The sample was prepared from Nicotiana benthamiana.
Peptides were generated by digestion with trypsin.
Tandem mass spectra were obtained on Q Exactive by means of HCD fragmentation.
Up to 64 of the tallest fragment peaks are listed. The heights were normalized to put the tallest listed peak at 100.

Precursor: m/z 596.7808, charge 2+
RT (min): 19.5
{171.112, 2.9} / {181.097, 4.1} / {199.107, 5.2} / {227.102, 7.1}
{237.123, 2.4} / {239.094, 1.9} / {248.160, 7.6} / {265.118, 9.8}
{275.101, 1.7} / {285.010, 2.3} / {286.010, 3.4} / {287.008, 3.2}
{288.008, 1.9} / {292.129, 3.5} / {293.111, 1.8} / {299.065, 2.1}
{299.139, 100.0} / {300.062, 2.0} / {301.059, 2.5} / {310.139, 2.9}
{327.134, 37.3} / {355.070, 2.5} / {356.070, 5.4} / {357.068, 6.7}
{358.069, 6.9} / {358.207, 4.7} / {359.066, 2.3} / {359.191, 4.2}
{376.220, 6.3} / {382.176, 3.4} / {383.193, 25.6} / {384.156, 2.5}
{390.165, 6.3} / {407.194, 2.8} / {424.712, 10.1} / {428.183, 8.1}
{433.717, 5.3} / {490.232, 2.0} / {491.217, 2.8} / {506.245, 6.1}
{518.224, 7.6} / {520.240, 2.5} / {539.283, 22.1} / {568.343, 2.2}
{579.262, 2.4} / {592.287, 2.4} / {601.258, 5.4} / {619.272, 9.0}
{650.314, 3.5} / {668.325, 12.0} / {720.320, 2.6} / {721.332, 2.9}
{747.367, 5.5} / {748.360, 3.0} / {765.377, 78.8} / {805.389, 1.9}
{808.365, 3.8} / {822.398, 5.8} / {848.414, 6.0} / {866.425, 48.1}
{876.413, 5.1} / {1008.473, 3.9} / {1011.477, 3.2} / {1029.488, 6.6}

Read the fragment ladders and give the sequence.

The neutral mass is 1191.547 Da for the 2+ precursor at m/z 596.7808.

We read the y series from the C-terminus, starting from water plus a proton (19.018):
y2 248.160: +229.142 = a gap (could be K + T, in either order)
y3 376.220: +128.060 = Q
y4 539.283: +163.063 = Y
y5 668.325: +129.042 = E
y6 765.377: +97.052 = P
y7 866.425: +101.048 = T
y8 1029.488: +163.063 = Y
Intact peptide (MH+) less the final y ion: 163.07 = Y

Beginning at a proton (1.007), read the b ions from the N-terminus:
b2 327.134: +326.127 = perhaps Y + Y
b3 428.183: +101.049 = T

The steps fix YYTPEYQ[229.142], where a mass stands for residues that they leave open.

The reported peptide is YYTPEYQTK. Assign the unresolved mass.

229.142 = TK (calculated 229.143)
Total: 1191.545 Da calculated, 1191.547 Da from the precursor.

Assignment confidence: confident, 99%
Ions assigned:
- y2, 248.16
- y3, 376.22
- y4, 539.28
- y5, 668.33
- y6, 765.38
- y6(2+), 383.19
- y7, 866.43
- y7(2+), 433.72
- y8, 1029.49
- b2, 327.13
- b3, 428.18
- y3-H2O, 358.21
- y3-NH3, 359.19
- y5-H2O, 650.31
- y6-H2O, 747.37
- y7-H2O, 848.41
- y7-H2O(2+), 424.71
- y8-H2O, 1011.48
- y8-H2O(2+), 506.25
- a2, 299.14
- internal TP-CO, 171.11
- internal TP-H2O, 181.10
- internal TP, 199.11
- internal PE, 227.10
- internal YT-CO, 237.12
- internal YT, 265.12
- internal EY-H2O, 275.10
- internal YQ, 292.13
- internal EY, 293.11
- internal PEY, 390.17
- internal YTPE, 491.22
- internal PEYQ, 518.22
- internal PEYQT, 619.27